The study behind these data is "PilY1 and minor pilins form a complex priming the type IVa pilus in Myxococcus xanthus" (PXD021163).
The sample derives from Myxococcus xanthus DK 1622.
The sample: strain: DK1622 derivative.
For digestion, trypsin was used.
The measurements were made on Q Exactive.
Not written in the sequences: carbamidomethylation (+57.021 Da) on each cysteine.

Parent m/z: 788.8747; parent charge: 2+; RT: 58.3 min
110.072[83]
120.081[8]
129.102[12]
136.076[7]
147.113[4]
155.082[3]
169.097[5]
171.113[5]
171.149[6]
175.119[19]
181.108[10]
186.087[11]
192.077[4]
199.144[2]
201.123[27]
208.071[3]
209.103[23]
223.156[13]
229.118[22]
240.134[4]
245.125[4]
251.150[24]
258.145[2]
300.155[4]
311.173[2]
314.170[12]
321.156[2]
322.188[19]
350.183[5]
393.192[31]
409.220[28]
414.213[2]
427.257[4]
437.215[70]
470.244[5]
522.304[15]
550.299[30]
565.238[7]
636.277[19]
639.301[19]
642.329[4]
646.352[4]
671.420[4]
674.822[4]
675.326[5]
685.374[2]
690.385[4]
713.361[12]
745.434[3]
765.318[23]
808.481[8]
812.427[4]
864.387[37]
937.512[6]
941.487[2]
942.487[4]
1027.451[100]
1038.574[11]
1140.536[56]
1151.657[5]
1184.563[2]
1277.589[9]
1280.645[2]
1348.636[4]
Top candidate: DIAHLYVEAGDMSR 99%
Modifications: none; Molecular formula: C67H105N19O23S; Intensity explained: 82%; Bonds covered: 10 of 13; Protein match: Acetyltransferase, GNAT family (MXAN_4417, Q1D435); Location: 229-242; Organism: Myxococcus xanthus; Neutral mass: 1575.735 Da
Ion assignments: H immonium (110.072), Y immonium (136.076), y1 (175.119), int(AH-CO) (181.108), a2 (201.123), int(AH) (209.103), int(HL-CO) (223.156), b2 (229.118), y2-NH3 (245.125), int(HL) (251.150), b3 (300.155), int(IAH) (322.188), y3 (393.192), a4 (409.220), int(HLY) (414.213), b4 (437.215), a5 (522.304), b5 (550.299), y5 (565.238), y6 (636.277), y11++ (639.301), y12++ (674.822), y12++ isotope (675.326), b6 (713.361), y7 (765.318), b7 (812.427), y8 (864.387), y9 (1027.451), y10 (1140.536), b11 (1184.563), y11 (1277.589), y12 (1348.636)